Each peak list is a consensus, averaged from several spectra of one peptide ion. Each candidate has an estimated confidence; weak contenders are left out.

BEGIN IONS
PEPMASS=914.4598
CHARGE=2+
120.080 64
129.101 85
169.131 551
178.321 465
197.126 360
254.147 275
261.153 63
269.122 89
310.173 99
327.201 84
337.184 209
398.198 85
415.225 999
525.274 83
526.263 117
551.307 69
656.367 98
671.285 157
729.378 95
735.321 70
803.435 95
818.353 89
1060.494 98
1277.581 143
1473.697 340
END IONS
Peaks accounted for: 415.225: y4, 169.131: a2, 197.126: b2, 1473.697: y13, 254.147: b3, 337.184: b4-18, 671.285: internal PVTEED, 1277.581: y11, 526.263: y5-17, 656.367: y6, 803.435: y7, 269.122: internal PGN, 129.101: y1-18, 398.198: y4-17, 551.307: b6, 120.080: imm. F, 261.153: y2
Assignment: PVGTPVTEEDFLQPGNK (prob. 99%)
PTMs: none | Monoisotopic mass: 1826.9050 Da | Share of listed intensity explained: 78% | Bonds covered: 8 of 16 | Protein: Fructose-1,6-bisphosphatase class 1 (fbp, P0A993) | Location: 136-152 | Organism: Escherichia coli

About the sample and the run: Sample species: Escherichia coli. Dissociation method: HCD.